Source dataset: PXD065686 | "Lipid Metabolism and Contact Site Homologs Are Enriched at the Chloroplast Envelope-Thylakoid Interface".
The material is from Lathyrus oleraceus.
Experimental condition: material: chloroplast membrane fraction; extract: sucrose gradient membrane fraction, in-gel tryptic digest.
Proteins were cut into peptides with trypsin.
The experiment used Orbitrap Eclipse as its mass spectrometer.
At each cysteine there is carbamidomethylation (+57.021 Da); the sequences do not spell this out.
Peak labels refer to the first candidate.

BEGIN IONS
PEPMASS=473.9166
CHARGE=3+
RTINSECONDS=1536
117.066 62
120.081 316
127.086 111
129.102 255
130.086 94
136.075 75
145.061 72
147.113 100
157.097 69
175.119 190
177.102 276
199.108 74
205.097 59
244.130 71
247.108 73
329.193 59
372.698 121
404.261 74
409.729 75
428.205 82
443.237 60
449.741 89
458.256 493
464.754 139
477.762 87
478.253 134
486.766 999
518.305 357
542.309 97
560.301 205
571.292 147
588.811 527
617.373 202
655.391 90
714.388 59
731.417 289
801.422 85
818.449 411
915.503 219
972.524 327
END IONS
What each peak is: 117.066 a2, 120.081 F immonium, 129.102 internal GV-28, 145.061 b2, 157.097 internal GV, 175.119 y1, 177.102 internal GF-28, 205.097 internal GF, 244.130 b3, 404.261 y3, 409.729 y7^2, 449.741 y8-17^2, 458.256 y8^2, 477.762 y9-18^2, 478.253 y9-17^2, 486.766 y9^2, 518.305 y4, 560.301 y10^2, 588.811 y11^2, 617.373 y5, 714.388 y6-17, 731.417 y6, 801.422 y7-17, 818.449 y7, 915.503 y8, 972.524 y9
Matches:
1. SGVGFGPSNVNTKR (high, 99%)
Mods: none
Elemental formula: C60H98N20O20
Monoisotopic mass: 1418.7266 Da
Precursor error: +0.9 ppm
Explained intensity: 82%
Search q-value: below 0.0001
Measured neutral mass: 1418.728 Da
Stretches of unproven order: S1-G2, T12-K13